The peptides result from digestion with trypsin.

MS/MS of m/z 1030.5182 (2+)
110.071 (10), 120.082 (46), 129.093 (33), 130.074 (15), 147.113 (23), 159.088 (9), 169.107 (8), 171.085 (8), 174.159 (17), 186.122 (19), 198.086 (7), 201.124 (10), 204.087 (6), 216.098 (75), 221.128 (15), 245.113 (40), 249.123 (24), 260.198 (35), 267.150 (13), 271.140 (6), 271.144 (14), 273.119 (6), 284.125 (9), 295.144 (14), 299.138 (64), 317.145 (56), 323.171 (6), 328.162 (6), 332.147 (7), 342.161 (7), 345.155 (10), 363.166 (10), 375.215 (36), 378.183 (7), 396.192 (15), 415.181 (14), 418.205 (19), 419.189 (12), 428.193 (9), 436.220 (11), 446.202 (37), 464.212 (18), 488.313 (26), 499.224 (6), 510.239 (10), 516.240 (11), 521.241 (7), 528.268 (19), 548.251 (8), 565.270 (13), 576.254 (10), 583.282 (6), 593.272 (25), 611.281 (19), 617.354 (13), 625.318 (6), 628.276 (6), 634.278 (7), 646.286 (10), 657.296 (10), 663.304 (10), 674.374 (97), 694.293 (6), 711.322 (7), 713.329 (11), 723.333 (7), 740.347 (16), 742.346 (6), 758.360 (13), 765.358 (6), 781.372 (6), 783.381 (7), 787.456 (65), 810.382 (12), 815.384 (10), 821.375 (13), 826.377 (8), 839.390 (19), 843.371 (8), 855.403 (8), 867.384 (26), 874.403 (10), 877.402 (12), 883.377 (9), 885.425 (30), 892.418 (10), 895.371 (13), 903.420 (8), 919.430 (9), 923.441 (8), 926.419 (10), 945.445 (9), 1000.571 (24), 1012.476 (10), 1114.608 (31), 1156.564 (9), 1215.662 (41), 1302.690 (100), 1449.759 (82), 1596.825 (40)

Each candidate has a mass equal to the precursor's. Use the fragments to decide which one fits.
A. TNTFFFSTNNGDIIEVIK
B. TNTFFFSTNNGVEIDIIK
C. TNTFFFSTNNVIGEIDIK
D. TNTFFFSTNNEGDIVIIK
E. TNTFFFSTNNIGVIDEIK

TNTFFFSTNNVIGEIDIK, listed as C. Compare the matched b and y ions: 14 for A, 14 for B, 17 for C, 13 for D and 14 for E.

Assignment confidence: 99%
Matched peaks:
m/z 120.082: imm. F
m/z 147.113: y1
m/z 198.086: b2-18
m/z 216.098: b2
m/z 221.128: int(TF-28)
m/z 249.123: int(TF)
m/z 260.198: y2
m/z 267.150: int(FF-28)
m/z 295.144: int(FF)
m/z 299.138: b3-18
m/z 317.145: b3
m/z 328.162: int(NNV)
m/z 345.155: int(NTF-18)
m/z 363.166: int(NTF)
m/z 378.183: int(TFF-18)
m/z 396.192: int(TFF)
m/z 415.181: int(GEID)
m/z 436.220: a4
m/z 446.202: b4-18
m/z 464.212: b4
m/z 488.313: y4
m/z 510.239: int(NTFF)
m/z 593.272: b5-18
m/z 611.281: b5
m/z 617.354: y5
m/z 674.374: y6
m/z 740.347: b6-18
m/z 758.360: b6
m/z 787.456: y7
m/z 1000.571: y9
m/z 1114.608: y10
m/z 1215.662: y11
m/z 1302.690: y12
m/z 1449.759: y13
m/z 1596.825: y14